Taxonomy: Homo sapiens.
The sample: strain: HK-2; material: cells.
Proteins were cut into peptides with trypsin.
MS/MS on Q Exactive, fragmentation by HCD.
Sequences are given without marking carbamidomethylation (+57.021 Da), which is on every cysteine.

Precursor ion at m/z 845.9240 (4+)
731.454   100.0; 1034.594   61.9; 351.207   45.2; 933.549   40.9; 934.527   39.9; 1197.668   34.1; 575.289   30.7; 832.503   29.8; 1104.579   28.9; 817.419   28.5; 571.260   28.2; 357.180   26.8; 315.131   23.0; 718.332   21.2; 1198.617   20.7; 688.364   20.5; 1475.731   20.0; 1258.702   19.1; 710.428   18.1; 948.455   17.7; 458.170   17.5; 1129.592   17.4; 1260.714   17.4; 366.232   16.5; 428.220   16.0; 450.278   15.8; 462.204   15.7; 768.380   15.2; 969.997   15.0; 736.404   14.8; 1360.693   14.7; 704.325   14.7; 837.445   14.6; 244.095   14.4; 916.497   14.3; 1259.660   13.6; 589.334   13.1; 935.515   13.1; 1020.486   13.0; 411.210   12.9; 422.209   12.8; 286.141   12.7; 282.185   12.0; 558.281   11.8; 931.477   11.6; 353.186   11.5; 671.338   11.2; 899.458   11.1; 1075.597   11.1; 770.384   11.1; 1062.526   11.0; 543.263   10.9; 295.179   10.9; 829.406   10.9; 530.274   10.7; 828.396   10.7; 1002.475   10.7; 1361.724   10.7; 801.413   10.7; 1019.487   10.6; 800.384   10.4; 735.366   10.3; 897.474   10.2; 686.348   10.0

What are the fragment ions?
351.207	y3 +FGK
450.278	y4 +V
282.185	y5(2+) +L
731.454	y7 +PA
366.232	y7(2+)
832.503	y8 +T
933.549	y9 +T
1034.594	y10 +T
1197.668	y11 +Y
1475.731	y13 +DY
357.180	b3 +INE
428.220	b4 +A
575.289	b5 +F
688.364	b6 +I
817.419	b7 +E
948.455	b8 +M
1019.487	b9 +A
671.338	b6-NH3
800.384	b7-NH3
1002.475	b9-NH3
244.095	int NE
286.141	int AVD
315.131	int NEA
462.204	int NEAF
1020.486	b9 iso1

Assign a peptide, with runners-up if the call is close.
INEAFIEMATTEDAQAAVDYYTTTPALVFGK
Match probability: 0.99

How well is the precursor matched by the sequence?
Theory gives m/z 845.9115; the error is then +14.7 ppm.

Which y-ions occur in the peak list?
y3, y4, y5, y7, y8, y9, y10, y11 and y13.

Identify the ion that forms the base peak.
m/z 731.454 is due to y7, that is, the last 7 residues (PALVFGK), charge 1+.

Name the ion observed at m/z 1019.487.
The peak at m/z 1019.487 is the ion b9, which here means the first 9 residues (INEAFIEMA), charge 1+.